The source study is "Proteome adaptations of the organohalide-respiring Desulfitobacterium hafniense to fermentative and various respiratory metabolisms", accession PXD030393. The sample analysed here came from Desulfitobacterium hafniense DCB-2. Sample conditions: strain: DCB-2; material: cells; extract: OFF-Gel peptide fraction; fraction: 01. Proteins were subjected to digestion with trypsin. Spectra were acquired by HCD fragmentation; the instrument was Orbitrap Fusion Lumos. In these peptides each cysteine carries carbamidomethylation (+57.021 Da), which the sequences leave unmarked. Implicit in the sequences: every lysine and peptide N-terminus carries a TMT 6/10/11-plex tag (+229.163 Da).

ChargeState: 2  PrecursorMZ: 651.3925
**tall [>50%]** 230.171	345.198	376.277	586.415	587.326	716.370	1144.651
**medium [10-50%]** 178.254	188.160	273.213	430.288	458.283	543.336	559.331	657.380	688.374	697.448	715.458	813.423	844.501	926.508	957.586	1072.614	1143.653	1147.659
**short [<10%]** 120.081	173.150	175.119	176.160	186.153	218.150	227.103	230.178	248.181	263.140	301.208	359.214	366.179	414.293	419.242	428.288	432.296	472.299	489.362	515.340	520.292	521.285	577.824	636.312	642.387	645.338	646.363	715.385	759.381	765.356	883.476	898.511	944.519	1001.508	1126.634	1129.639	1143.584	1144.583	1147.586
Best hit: DIEEPLK
Match probability: 99%
Theoretical neutral mass: 1300.7644 Da
Explained intensity: 63%
Bonds covered: 6 of 6
Organism: Desulfitobacterium hafniense
Observed mass: 1300.770 Da
Order taken from the database: none
Fragment assignments:
| m/z | ion |
|---|---|
| 227.10 | int EP |
| 230.17 | whole tag |
| 345.20 | b1 |
| 376.28 | y1 |
| 430.29 | a2 |
| 458.28 | b2 |
| 489.36 | y2 |
| 559.33 | a3 |
| 586.42 | y3 |
| 587.33 | b3 |
| 642.39 | prec-18^2+ |
| 688.37 | a4 |
| 697.45 | y4-18 |
| 715.46 | y4 |
| 716.37 | b4 |
| 813.42 | b5 |
| 844.50 | y5 |
| 898.51 | a6 |
| 926.51 | b6 |
| 957.59 | y6 |